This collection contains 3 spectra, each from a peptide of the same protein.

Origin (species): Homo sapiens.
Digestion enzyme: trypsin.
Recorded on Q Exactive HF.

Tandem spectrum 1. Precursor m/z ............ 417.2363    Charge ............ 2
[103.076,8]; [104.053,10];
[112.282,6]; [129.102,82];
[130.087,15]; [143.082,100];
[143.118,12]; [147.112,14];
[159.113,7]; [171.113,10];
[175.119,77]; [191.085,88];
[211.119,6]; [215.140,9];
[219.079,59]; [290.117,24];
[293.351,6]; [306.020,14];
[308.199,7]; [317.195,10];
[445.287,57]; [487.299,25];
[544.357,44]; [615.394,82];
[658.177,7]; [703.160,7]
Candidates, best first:
1. SMAVAARK (99%)
Ions assigned: immonium M at 104.053 | y1-H2O at 129.102 | y1-NH3 at 130.087 | int(AA) at 143.082 | int(AV-CO) at 143.118 | y1 at 147.112 | int(AV) at 171.113 | a2 at 191.085 | b2 at 219.079 | b3 at 290.117 | y6++ at 308.199 | y4 at 445.287 | y5 at 544.357 | y6 at 615.394

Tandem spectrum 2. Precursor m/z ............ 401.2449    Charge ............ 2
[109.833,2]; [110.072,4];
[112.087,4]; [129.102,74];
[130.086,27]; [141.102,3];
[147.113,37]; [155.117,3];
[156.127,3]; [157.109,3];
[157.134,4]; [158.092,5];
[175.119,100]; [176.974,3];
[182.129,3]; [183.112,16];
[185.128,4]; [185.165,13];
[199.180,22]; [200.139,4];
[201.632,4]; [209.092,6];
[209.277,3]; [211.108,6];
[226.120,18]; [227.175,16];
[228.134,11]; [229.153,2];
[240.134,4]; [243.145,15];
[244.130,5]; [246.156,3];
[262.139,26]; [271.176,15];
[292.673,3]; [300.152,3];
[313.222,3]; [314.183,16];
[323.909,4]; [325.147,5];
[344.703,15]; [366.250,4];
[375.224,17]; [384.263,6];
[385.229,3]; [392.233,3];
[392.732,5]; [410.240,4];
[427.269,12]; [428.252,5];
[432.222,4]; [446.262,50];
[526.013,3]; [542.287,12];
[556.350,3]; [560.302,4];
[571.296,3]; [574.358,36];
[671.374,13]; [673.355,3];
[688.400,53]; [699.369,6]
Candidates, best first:
1. INKALDK (99%)
Ions assigned: y1-H2O at 129.102 | y1-NH3 at 130.086 | y1 at 147.113 | int(AL-CO) at 157.134 | int(AL) at 185.128 | a2 at 200.139 | b2-NH3 at 211.108 | b2 at 228.134 | int(NK) at 243.145 | y2-H2O at 244.130 | y2 at 262.139 | int(KAL) at 313.222 | int(NKA) at 314.183 | y6++ at 344.703 | y3 at 375.224 | prec-NH3++ at 392.732 | b4-NH3 at 410.240 | b4 at 427.269 | y4-H2O at 428.252 | y4 at 446.262 | y5-H2O at 556.350 | y5 at 574.358 | y6-NH3 at 671.374 | y6 at 688.400

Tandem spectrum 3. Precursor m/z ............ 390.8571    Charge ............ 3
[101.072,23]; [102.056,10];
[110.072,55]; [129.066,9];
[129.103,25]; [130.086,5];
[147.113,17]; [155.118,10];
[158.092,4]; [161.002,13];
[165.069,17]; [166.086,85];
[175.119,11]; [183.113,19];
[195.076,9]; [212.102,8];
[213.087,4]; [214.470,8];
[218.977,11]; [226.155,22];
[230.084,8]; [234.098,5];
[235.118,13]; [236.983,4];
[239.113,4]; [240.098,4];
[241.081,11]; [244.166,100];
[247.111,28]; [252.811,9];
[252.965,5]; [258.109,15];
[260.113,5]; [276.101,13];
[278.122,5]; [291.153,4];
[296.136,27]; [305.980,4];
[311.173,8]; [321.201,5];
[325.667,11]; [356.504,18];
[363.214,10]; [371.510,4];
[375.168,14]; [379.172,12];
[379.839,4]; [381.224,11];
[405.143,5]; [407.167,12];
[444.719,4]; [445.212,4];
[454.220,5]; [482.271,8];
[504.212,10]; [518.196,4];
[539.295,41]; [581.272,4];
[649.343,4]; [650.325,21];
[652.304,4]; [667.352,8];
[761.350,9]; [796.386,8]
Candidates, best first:
1. VM[Oxidation]QEQGTHPK (99%)
Ions assigned: immonium Q at 101.072 | immonium E at 102.056 | immonium H at 110.072 | y1-H2O at 129.103 | y1-NH3 at 130.086 | y1 at 147.113 | b2-CH4SO at 183.113 | y2-H2O at 226.155 | y2 at 244.166 | b2 at 247.111 | int(GTH) at 296.136 | b3-CH4SO at 311.173 | y6-NH3++ at 325.667 | y3-H2O at 363.214 | b3 at 375.168 | y3 at 381.224 | int(M[Oxidation]QE) at 405.143 | y8-NH3++ at 454.220 | y4 at 482.271 | b4 at 504.212 | y5 at 539.295 | y6-H2O at 649.343 | y6-NH3 at 650.325 | y6 at 667.352

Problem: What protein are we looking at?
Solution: Myosin-9 (MYH9, P35579).